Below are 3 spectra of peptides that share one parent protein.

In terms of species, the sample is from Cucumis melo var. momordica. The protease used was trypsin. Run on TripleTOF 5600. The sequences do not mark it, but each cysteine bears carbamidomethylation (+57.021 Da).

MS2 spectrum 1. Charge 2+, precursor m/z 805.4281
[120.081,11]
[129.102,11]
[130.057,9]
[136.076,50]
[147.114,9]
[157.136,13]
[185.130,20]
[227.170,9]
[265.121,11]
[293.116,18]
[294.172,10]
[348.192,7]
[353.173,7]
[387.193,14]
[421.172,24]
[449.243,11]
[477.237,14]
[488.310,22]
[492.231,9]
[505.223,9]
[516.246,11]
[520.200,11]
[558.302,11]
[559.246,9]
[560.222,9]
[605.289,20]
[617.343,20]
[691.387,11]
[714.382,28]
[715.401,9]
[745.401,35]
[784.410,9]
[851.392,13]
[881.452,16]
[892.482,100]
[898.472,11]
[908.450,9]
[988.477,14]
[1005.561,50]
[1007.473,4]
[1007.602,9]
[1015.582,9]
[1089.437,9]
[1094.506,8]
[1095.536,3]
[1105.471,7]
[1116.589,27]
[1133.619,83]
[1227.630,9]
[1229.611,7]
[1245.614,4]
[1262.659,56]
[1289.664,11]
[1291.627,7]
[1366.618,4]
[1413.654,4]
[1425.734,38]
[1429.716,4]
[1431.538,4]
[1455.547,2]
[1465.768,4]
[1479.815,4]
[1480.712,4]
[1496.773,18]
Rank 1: IAYEQLFQEDLIK
Match confidence: 0.99
Runners-up: none in contention
Explained peaks:
[120.081,11] Imm-F
[129.102,11] y1-H2O
[130.057,9] n/a
[136.076,50] Imm-Y
[147.114,9] y1
[157.136,13] a2
[185.130,20] b2
[227.170,9] n/a
[265.121,11] int YE-CO
[293.116,18] int YE
[294.172,10] n/a
[348.192,7] b3
[353.173,7] n/a
[387.193,14] n/a
[421.172,24] int YEQ
[449.243,11] a4
[477.237,14] b4
[488.310,22] y4
[492.231,9] n/a
[505.223,9] n/a
[516.246,11] n/a
[520.200,11] n/a
[558.302,11] y9-H2O(2+)
[559.246,9] n/a
[560.222,9] n/a
[605.289,20] b5
[617.343,20] y5
[691.387,11] n/a
[714.382,28] n/a
[715.401,9] n/a
[745.401,35] y6
[784.410,9] n/a
[851.392,13] n/a
[881.452,16] n/a
[892.482,100] y7
[898.472,11] n/a
[908.450,9] n/a
[988.477,14] n/a
[1005.561,50] y8
[1007.473,4] n/a
[1007.602,9] n/a
[1015.582,9] n/a
[1089.437,9] n/a
[1094.506,8] n/a
[1095.536,3] n/a
[1105.471,7] n/a
[1116.589,27] y9-NH3
[1133.619,83] y9
[1227.630,9] n/a
[1229.611,7] n/a
[1245.614,4] y10-NH3
[1262.659,56] y10
[1289.664,11] n/a
[1291.627,7] n/a
[1366.618,4] n/a
[1413.654,4] n/a
[1425.734,38] y11
[1429.716,4] n/a
[1431.538,4] n/a
[1455.547,2] n/a
[1465.768,4] n/a
[1479.815,4] n/a
[1480.712,4] n/a
[1496.773,18] y12

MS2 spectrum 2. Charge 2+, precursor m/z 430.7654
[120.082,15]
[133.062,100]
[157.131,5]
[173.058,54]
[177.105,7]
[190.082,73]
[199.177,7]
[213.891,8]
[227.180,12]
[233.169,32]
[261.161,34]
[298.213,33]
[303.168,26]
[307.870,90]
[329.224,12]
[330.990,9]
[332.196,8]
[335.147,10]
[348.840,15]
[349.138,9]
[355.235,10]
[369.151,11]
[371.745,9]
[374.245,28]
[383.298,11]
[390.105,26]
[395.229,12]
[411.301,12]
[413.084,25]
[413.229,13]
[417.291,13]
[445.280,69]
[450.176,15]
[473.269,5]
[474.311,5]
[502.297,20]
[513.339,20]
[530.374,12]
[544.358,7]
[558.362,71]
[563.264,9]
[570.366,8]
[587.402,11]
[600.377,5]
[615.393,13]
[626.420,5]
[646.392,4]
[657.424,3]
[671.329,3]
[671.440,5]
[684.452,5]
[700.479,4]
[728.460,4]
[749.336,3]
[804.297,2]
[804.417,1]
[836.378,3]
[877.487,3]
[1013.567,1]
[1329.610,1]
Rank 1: FILALLGN
Match confidence: 0.99
Runners-up: none in contention
Explained peaks:
[120.082,15] Imm-F
[133.062,100] y1
[157.131,5] n/a
[173.058,54] y2-NH3
[177.105,7] n/a
[190.082,73] y2
[199.177,7] n/a
[213.891,8] n/a
[227.180,12] n/a
[233.169,32] a2
[261.161,34] b2
[298.213,33] int ILA
[303.168,26] y3
[307.870,90] n/a
[329.224,12] n/a
[330.990,9] n/a
[332.196,8] n/a
[335.147,10] n/a
[348.840,15] n/a
[349.138,9] n/a
[355.235,10] int ALLG
[369.151,11] n/a
[371.745,9] n/a
[374.245,28] b3
[383.298,11] n/a
[390.105,26] n/a
[395.229,12] n/a
[411.301,12] n/a
[413.084,25] n/a
[413.229,13] n/a
[417.291,13] n/a
[445.280,69] b4
[450.176,15] n/a
[473.269,5] n/a
[474.311,5] n/a
[502.297,20] n/a
[513.339,20] n/a
[530.374,12] a5
[544.358,7] n/a
[558.362,71] b5
[563.264,9] n/a
[570.366,8] n/a
[587.402,11] n/a
[600.377,5] y6
[615.393,13] n/a
[626.420,5] n/a
[646.392,4] n/a
[657.424,3] n/a
[671.329,3] n/a
[671.440,5] b6
[684.452,5] n/a
[700.479,4] a7
[728.460,4] b7
[749.336,3] n/a
[804.297,2] n/a
[804.417,1] n/a
[836.378,3] n/a
[877.487,3] n/a
[1013.567,1] n/a
[1329.610,1] n/a

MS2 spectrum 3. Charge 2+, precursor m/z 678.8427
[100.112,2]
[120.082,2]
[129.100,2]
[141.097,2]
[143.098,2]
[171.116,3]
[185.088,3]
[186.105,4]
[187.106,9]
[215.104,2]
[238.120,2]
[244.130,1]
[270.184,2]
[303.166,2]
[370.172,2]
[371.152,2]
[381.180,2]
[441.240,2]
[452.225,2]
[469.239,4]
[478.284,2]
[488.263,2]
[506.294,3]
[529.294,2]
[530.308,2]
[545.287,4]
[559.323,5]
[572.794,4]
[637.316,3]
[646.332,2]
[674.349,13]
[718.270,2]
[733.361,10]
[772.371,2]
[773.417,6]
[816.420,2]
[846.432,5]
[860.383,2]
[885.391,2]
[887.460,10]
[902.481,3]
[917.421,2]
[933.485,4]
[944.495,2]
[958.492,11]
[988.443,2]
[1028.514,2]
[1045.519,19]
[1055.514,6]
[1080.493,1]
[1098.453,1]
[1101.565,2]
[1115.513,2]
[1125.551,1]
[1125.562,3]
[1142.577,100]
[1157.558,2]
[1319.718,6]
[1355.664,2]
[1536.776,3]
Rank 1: DVPSANVDAEALR
Match confidence: 0.99
Runners-up: none in contention
Explained peaks:
[100.112,2] n/a
[120.082,2] n/a
[129.100,2] n/a
[141.097,2] n/a
[143.098,2] n/a
[171.116,3] n/a
[185.088,3] n/a
[186.105,4] n/a
[187.106,9] a2
[215.104,2] b2
[238.120,2] n/a
[244.130,1] n/a
[270.184,2] n/a
[303.166,2] n/a
[370.172,2] int PSAN
[371.152,2] n/a
[381.180,2] b4-H2O
[441.240,2] n/a
[452.225,2] n/a
[469.239,4] int PSANV
[478.284,2] n/a
[488.263,2] n/a
[506.294,3] n/a
[529.294,2] n/a
[530.308,2] n/a
[545.287,4] n/a
[559.323,5] y5
[572.794,4] n/a
[637.316,3] n/a
[646.332,2] n/a
[674.349,13] y6
[718.270,2] n/a
[733.361,10] n/a
[772.371,2] n/a
[773.417,6] y7
[816.420,2] n/a
[846.432,5] n/a
[860.383,2] n/a
[885.391,2] n/a
[887.460,10] y8
[902.481,3] n/a
[917.421,2] n/a
[933.485,4] n/a
[944.495,2] n/a
[958.492,11] y9
[988.443,2] n/a
[1028.514,2] y10-NH3
[1045.519,19] y10
[1055.514,6] n/a
[1080.493,1] n/a
[1098.453,1] n/a
[1101.565,2] n/a
[1115.513,2] n/a
[1125.551,1] y11-NH3
[1125.562,3] n/a
[1142.577,100] y11
[1157.558,2] n/a
[1319.718,6] n/a
[1355.664,2] n/a
[1536.776,3] n/a

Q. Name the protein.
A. Annexin (E5676_scaffold475G002990, A0A5A7SVT2).

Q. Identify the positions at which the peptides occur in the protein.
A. DVPSANVDAEALR (333-345), IAYEQLFQEDLIK (375-387), FILALLGN (632-639).

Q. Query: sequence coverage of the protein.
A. They cover 5% of the protein, 34 of its 639 residues.